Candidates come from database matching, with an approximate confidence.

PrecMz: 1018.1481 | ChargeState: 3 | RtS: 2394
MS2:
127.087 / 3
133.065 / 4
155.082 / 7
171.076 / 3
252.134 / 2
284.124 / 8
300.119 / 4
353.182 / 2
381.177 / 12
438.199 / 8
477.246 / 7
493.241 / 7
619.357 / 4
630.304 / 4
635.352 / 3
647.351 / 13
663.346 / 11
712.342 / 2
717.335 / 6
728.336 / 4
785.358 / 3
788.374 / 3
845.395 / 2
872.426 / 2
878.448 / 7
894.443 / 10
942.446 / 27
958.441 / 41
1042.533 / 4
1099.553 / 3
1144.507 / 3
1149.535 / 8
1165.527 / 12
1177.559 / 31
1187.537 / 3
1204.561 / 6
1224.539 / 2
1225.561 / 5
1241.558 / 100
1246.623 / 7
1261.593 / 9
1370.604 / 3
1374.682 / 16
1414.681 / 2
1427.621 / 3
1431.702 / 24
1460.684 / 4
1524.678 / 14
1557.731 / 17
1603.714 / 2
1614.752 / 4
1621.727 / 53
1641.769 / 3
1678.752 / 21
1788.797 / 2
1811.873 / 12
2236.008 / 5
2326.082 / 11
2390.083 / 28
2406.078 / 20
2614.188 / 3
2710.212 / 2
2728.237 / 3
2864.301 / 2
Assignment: GLPGPPGAP[Oxidation]GPQGFQGPPGEPGEP[Oxidation]GASGPM[Oxidation]GPR, probability 30%; GLPGPP[Oxidation]GAPGPQGFQGPPGEPGEP[Oxidation]GASGPM[Oxidation]GPR, probability 20%; GLP[Oxidation]GPPGAPGPQGFQGPPGEPGEP[Oxidation]GASGPM[Oxidation]GPR, probability 10%
Fragment assignments, assuming the first: y6 (630.304) | y7 (717.335) | y8 (788.374) | y9 (845.395) | y10 (958.441) | y12 (1144.507) | y13 (1241.558) | y14 (1370.604) | y15 (1427.621) | y16 (1524.678) | y17 (1621.727) | y18 (1678.752) | y23 (2236.008) | y25 (2406.078) | y29 (2728.237) | b8 (647.351) | b12 (1042.533) | b13 (1099.553) | b14 (1246.623) | b15 (1374.682) | b16 (1431.702) | b20 (1811.873) | y10-CH4SO (894.443) | y13-CH4SO (1177.559) | y13-NH3 (1224.539) | y16-CH4SO (1460.684) | y17-CH4SO (1557.731) | y17-H2O (1603.714) | y18-CH4SO (1614.752) | y19-H2O (1788.797) | y29-H2O (2710.212) | y31-H2O (2864.301) | b16-NH3 (1414.681) | a8 (619.357) | internal PG-CO (127.087) | internal PG (155.082) | internal P[Oxidation]G (171.076) | internal PGP (252.134) | internal PGE (284.124) | internal GEP[Oxidation] (300.119) | internal PPGE (381.177) | internal PGEPG (438.199) | internal PGPPGA (477.246) | internal PPGAP[Oxidation]G (493.241)

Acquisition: Recorded for this sample: material: bone; setting: modern reference specimen. Digested with trypsin. Spectra from Orbitrap Exploris 480.